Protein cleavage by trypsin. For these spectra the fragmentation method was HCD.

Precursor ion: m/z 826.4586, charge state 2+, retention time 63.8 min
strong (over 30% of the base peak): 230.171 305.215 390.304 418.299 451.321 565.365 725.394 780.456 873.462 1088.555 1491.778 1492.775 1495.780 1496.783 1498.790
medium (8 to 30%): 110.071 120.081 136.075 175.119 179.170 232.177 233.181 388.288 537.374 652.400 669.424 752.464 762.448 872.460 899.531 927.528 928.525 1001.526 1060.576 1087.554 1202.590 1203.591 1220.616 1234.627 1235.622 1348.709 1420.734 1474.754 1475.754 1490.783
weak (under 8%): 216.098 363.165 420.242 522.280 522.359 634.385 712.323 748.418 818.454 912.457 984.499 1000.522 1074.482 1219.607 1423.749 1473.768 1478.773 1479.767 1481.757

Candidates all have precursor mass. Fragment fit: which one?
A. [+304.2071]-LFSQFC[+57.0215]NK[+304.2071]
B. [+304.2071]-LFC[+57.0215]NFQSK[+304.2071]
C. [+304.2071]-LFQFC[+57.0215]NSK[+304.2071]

Option: A; peptide: [+304.2071]-LFSQFC[+57.0215]NK[+304.2071]. Matched b and y ion counts: 11 for A, 7 for B and 7 for C.

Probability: 99%
Explained peaks: b(1)+ (418.299), intact tag (305.215), b(2)+ (565.365), y(1)+ (451.321), a(1)+ (390.304), b(4)+ (780.456), y(3)+ (725.394), imm F (120.081), b(3)+ (652.400), y(4)+ (872.460), b(6)+ (1087.554), b(5)+ (927.528), a(4)+ (752.464), b(4)-H2O+ (762.448), a(5)+ (899.531), a(2)+ (537.374), y(7)+ (1234.627), y(5)+ (1000.522), internal FSQ (363.165), b(3)-H2O+ (634.385)